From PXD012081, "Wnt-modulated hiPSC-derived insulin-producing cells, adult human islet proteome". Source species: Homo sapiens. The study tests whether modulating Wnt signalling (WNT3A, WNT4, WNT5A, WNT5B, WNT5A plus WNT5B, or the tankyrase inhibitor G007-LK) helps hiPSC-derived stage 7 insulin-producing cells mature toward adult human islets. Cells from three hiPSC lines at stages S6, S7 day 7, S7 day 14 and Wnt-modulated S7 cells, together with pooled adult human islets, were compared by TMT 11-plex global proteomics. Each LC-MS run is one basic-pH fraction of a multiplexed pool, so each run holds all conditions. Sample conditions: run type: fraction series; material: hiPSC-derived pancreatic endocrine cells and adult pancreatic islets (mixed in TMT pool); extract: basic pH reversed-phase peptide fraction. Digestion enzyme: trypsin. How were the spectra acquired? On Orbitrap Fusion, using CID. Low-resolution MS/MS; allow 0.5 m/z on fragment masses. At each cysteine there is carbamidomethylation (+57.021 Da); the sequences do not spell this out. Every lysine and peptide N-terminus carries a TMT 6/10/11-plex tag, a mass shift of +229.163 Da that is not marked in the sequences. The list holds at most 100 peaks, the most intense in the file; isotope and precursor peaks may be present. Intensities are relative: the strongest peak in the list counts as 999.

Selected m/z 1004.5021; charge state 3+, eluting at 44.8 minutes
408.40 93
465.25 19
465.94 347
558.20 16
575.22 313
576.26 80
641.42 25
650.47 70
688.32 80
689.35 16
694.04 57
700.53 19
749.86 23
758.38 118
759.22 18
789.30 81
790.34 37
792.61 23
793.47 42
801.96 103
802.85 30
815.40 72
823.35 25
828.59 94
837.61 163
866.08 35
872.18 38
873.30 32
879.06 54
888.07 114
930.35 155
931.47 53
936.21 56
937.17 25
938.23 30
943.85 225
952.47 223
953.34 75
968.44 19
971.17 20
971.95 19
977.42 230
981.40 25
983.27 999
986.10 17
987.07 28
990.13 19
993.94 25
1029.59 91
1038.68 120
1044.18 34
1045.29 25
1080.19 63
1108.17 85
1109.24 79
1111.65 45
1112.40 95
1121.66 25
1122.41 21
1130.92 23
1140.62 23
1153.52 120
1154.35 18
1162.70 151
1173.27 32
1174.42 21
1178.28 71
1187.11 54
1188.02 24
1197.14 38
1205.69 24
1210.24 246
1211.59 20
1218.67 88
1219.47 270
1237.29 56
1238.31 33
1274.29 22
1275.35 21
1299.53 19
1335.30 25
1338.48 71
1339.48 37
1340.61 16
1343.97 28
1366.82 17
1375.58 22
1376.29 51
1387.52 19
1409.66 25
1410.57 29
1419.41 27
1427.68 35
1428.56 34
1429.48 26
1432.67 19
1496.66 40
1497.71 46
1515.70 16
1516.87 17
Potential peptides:
1. IKDDGPSQSESATETAM[Oxidation]TLPSESR, very high
Elemental formula: C118[13C]8H209N31[15N]2O49S; Precursor error: +1.3 ppm; Intensity explained: 52%; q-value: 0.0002; From protein: Leucine-rich repeat-containing protein 40 (LRRC40, Q9H9A6); Position in protein: 369-392; Residues whose order the peaks leave open: I1-D3, G5-E10, T15-A16, P20-E22, S23-R24
Fragment matches:
408.40 b3++
465.94 b4++
575.22 y5
576.26 y5 13C
688.32 y6
689.35 y6 13C
758.38 b10++
789.30 y7
790.34 y7 13C
801.96 b11++
815.40 b3
828.59 b12-H2O++
837.61 b12++
888.07 b13++
930.35 b4
931.47 b4 13C
943.85 b14-NH3++ or b14-H2O++
952.47 b14++
1029.59 b16-H2O++
1038.68 b16++
1112.40 b17++
1153.52 b7-H2O or b18-H2O++
1162.70 b18++
1210.24 b19-H2O++
1219.47 y11-H2O or b19++
1338.48 y12
1339.48 y12 13C
1375.58 b22++
1409.66 y13
1496.66 y14
1497.71 b10-H2O
1515.70 b10
1516.87 b10 13C